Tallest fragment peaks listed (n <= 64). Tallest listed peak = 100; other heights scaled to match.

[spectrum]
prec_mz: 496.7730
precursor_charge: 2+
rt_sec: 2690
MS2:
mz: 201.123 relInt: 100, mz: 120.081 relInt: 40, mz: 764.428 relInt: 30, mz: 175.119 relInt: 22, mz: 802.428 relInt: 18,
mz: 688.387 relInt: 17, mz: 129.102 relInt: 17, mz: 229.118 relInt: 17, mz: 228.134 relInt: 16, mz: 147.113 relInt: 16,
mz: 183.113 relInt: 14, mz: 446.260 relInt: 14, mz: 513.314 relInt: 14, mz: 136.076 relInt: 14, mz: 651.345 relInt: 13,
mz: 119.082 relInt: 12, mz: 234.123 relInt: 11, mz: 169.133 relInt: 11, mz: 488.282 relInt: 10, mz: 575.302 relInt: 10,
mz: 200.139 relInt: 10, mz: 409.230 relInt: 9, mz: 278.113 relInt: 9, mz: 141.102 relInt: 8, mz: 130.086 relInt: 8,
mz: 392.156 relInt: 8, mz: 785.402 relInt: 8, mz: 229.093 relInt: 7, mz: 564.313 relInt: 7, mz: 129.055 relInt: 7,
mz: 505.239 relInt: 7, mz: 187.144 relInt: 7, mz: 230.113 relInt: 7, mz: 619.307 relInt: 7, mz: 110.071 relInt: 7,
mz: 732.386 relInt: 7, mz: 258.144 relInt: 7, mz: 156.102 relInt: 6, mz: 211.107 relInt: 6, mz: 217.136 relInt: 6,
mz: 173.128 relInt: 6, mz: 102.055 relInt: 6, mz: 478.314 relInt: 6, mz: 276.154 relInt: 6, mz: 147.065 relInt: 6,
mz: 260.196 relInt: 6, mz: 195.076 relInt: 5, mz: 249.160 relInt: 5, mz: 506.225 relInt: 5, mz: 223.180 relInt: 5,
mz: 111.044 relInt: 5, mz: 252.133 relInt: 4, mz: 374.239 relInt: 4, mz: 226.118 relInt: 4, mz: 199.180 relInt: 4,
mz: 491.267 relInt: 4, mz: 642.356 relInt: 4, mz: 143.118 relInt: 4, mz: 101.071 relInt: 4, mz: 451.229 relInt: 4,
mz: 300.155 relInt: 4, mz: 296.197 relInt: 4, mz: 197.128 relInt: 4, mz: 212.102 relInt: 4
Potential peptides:
1) EVKDFLNK (fairly high, 90%)
PTMs: none | Mass error: -2.4 ppm | Backbone bonds with an ion: 4 of 7 | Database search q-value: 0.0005 | Source protein: Large ribosomal subunit protein eL38 (RpL38, Q9W5N2) | Residues: 7-14 | Observed mass: 991.531 Da | Stretches of unproven order: E1-V2, K3-F5
Assignments:
* 147.113 = y1
* 374.239 = y3
* 764.428 = y6
* 229.118 = b2
* 619.307 = b5
* 732.386 = b6
* 129.102 = y1-H2O
* 130.086 = y1-NH3
* 211.107 = b2-H2O
* 102.055 = a1
* 201.123 = a2
* 120.081 = F immonium

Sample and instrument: Derived from Drosophila melanogaster. The proteins had been digested by trypsin. The fragmentation method was HCD, and the measurements were made on Q Exactive.